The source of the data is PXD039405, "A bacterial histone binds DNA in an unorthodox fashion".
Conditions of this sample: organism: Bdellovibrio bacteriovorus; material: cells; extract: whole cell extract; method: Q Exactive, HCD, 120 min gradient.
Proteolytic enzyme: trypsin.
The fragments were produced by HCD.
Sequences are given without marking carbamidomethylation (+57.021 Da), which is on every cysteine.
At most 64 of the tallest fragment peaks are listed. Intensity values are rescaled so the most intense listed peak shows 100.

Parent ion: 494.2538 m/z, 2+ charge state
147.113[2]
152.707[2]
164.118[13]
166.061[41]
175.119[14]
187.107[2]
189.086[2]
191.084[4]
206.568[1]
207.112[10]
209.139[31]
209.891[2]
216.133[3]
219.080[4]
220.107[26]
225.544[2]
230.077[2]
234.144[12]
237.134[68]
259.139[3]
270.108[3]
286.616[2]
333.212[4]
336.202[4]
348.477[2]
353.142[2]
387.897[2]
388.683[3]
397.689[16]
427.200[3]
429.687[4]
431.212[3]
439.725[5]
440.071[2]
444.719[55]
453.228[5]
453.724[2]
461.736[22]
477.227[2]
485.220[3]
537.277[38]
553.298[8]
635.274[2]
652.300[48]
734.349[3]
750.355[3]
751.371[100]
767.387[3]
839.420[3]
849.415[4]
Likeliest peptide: VHVDNFTR (99%)
Modifications: none
Calculated monoisotopic mass: 986.4934 Da
Precursor mass error: -0.3 ppm
Explained intensity: 62%
Protein match: 3,4-dihydroxy-2-butanone 4-phosphate synthase (ribB, A0A150WNG4)
Taxon: Bdellovibrio bacteriovorus
Measured neutral mass: 986.493 Da
Marked peaks: y6 (751.371), b2 (237.134), y7²⁺ (444.719), y5 (652.300), y4 (537.277), a2 (209.139), y1 (175.119), b3 (336.202), y6-NH3 (734.349), y2-NH3 (259.139), y5-NH3 (635.274), internal DN (230.077)